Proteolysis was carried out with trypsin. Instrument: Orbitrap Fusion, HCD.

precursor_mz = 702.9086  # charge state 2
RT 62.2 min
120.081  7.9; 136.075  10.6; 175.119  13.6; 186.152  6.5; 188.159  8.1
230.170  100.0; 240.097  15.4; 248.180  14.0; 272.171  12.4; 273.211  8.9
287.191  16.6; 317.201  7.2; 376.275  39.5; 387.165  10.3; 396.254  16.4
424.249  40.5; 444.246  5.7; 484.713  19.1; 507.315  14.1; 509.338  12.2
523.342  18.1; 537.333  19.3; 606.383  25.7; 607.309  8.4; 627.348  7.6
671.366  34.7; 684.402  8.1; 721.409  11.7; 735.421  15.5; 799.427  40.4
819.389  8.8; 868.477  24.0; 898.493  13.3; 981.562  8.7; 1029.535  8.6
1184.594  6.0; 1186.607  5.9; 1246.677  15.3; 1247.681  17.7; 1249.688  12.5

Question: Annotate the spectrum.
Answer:
  120.081 immonium F
  230.170 cleaved tag
  287.191 b_1
  376.275 y_1
  396.254 a_2
  424.249 b_2
  507.315 y_2
  509.338 a_3
  537.333 b_3
  606.383 y_3
  684.402 b_4
  721.409 y_4
  799.427 b_5
  868.477 y_5
  898.493 b_6
  981.562 y_6
  1029.535 b_7

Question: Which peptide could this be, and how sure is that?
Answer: (tmt)-GHIFDVMK(tmt)
Confidence: 0.99

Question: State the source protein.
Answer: Malic enzyme (Men-b, E1JIZ4), residues 169 to 176.

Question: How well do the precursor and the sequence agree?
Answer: With a calculated m/z of 702.9073, the error comes to +1.8 ppm.

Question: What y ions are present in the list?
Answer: y1, y2, y3, y4, y5 and y6.